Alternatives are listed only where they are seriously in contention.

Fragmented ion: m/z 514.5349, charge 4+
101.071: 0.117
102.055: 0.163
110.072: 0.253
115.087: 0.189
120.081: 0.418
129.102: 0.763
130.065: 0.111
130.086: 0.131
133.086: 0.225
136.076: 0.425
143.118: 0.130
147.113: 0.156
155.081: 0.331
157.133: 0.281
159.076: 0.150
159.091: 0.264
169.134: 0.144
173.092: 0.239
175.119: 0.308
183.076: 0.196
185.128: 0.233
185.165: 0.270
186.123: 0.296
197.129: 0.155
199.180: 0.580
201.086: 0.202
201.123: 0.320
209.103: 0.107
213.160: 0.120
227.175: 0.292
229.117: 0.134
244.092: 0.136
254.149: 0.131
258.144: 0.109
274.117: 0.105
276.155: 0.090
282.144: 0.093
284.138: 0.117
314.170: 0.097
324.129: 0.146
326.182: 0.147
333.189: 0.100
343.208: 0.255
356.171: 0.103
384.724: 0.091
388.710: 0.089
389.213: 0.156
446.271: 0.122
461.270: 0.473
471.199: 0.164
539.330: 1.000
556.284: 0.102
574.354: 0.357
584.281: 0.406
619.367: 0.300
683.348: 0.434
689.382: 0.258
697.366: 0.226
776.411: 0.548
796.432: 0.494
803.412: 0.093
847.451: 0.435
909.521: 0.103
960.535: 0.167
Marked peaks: y1 +K 147.113, y2 +E 276.155, y4 +GK 461.270, y5 +L 574.354, y6 +D 689.382, y7 +S 776.411, y7 2+ 388.710, y8 +A 847.451, y9 +L 960.535, b2 +EA 201.086, y1-H2O 129.102, y1-NH3 130.086, y2-H2O 258.144, b2-H2O 183.076, b3-H2O 282.144, a1 102.055, a2 173.092, internal-DAH 324.129, internal-AHF 356.171, internal-DAHF 471.199, immonium H 110.072, immonium F 120.081
Best match: EAVLDAHFLVLASDLGKEK
Match probability: 0.99
Chemical formula: C93H151N23O29
From protein: Non-structural maintenance of chromosomes element 4 homolog A (NSMCE4A, Q9NXX6)
Organism: Homo sapiens
Neutral mass: 2054.110 Da

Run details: The sample analysed here came from Homo sapiens. Digest: trypsin. Precursors were fragmented using HCD.